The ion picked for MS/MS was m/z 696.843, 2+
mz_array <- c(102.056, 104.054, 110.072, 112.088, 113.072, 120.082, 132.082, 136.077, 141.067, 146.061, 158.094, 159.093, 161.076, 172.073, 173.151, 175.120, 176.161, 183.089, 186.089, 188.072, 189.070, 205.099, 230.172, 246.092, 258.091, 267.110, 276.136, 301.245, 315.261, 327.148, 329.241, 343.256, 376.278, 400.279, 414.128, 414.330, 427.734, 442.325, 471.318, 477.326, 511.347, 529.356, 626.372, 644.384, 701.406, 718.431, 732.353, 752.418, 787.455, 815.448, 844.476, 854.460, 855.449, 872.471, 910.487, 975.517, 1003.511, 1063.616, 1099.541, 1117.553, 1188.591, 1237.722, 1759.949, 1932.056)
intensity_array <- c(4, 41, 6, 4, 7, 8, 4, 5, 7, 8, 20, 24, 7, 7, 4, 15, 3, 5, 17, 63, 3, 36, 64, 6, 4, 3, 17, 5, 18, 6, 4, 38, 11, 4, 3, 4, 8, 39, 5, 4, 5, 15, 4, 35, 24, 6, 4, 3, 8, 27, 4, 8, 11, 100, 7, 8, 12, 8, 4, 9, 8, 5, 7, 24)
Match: (tmt)-IVSDGNGMNAW - 0.99
Intensity explained: 70%; Bonds covered: 10 of 10; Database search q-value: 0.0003; Species: Gallus gallus; Observed mass: 1391.671 Da; Specificity: one end was not made by the enzyme
Peak assignments: 872.47: b7 | 230.17: tag ion | 104.05: M immonium | 442.33: b2 | 343.26: b1 | 205.10: y1 | 644.38: b4 | 815.45: b6 | 159.09: W immonium | 701.41: b5 | 158.09: internal NA-CO | 315.26: a1 | 186.09: internal NA | 276.14: y2 | 529.36: b3 | 1003.51: b8 | 855.45: b7-NH3 | 1117.55: b9 | 1188.59: b10 | 975.52: a8 | 787.46: a6 | 854.46: b7-H2O | 172.07: internal GN | 161.08: internal GM-CO | 246.09: internal MN | 511.35: b3-H2O | 844.48: a7 | 626.37: b4-H2O | 414.33: a2 | 1099.54: b9-H2O | 189.07: internal GM

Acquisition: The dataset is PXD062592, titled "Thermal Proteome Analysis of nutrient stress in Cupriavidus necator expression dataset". Sampled organism(s): Cupriavidus necator H16. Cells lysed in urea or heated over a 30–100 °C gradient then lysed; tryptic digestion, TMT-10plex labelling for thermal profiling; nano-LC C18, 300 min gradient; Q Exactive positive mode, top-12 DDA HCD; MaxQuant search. Sample details: strain: H16; material: cells. The protease here was trypsin. Data were collected on Q Exactive. Note that fragments of known charge are reported as if singly charged.